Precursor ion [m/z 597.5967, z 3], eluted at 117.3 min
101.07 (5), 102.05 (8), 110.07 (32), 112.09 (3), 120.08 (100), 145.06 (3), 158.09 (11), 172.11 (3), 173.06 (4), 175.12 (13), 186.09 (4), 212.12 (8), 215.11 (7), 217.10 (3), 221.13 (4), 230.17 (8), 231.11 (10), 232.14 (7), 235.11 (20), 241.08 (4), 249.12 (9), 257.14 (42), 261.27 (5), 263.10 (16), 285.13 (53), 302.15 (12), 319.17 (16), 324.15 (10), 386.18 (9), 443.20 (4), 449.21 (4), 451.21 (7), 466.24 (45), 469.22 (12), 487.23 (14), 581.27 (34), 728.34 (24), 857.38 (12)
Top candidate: HFTTFDGQEFDFSGR
Confidence: very high
Other contenders: n/a
Modifications: none
Elemental formula: C81H107N21O26
Calculated mass: 1789.7696 Da
Mass error: -0.7 ppm
Neutral mass: 1789.768 Da
Identified fragments: 175.12 [y1] | 232.14 [y2] | 319.17 [y3] | 466.24 [y4] | 581.27 [y5] | 728.34 [y6] | 857.38 [y7] | 285.13 [b2] | 386.18 [b3] | 487.23 [b4] | 158.09 [y1-NH3] | 215.11 [y2-NH3] | 302.15 [y3-NH3] | 449.21 [y4-NH3] | 469.22 [b4-H2O] | 257.14 [a2] | 145.06 [int SG] | 173.06 [int DG] | 186.09 [int GQ] | 217.10 [int FS-H2O] | 221.13 [int FT-CO] | 231.11 [int FT-H2O] | 235.11 [int FS] | 249.12 [int FT] | 263.10 [int FD] | 101.07 [Imm-Q] | 102.05 [Imm-E] | 110.07 [Imm-H] | 112.09 [Imm-R-NH3] | 120.08 [Imm-F]

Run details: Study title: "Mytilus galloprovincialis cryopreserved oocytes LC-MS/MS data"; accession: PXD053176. Material from Mytilus galloprovincialis was analysed. Proteolysis: trypsin. Recorded on LTQ Orbitrap Elite.